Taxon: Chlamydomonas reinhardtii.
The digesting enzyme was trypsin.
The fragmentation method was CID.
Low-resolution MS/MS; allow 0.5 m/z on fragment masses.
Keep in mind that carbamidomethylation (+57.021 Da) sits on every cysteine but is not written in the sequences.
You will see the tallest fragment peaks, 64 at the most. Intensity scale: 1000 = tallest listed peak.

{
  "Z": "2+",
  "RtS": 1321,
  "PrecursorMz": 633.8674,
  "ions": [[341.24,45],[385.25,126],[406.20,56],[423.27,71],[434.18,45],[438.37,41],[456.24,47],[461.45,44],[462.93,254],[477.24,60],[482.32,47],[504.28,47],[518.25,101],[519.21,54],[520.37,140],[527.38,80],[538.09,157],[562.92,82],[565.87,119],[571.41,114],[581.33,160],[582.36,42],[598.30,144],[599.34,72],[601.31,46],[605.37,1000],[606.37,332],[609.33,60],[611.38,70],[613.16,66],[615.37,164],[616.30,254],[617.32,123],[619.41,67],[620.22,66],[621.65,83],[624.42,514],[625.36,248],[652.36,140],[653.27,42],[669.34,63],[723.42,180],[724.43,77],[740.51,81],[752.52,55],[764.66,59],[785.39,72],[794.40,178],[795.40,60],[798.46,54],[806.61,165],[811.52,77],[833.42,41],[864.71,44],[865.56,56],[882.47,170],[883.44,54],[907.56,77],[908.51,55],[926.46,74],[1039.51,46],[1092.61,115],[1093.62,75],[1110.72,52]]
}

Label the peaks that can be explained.
y3 (385.25), y8 2+ (406.20), b5-H2O (438.37), b5 (456.24), y9 2+ (462.93), y10 2+ or b6 (527.38), y11 2+ (562.92), y5-NH3 (581.33), y5-NH3 isotope (582.36), b7 or y5 (598.30), parent-H2O 2+ (624.42), y7-NH3 (723.42), y7-NH3 isotope (724.43), y7 (740.51), y8-NH3 (794.40), y8-NH3 isotope (795.40), y8 (811.52), b10 (882.47), b10 isotope (883.44), y9-NH3 (907.56), y9-NH3 isotope (908.51), b12 (1092.61), b12 isotope (1093.62)

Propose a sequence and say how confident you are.
1. AAAELAAAGRPLR, 99%

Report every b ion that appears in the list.
b5, b10 and b12.

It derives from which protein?
ubiquitinyl hydrolase 1 (CHLRE_07g336200v5, A0A2K3DKA3), residues 1050 to 1062.

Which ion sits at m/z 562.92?
What appears at m/z 562.92 is y11 2+, namely the last 11 residues (AELAAAGRPLR), charge 2+.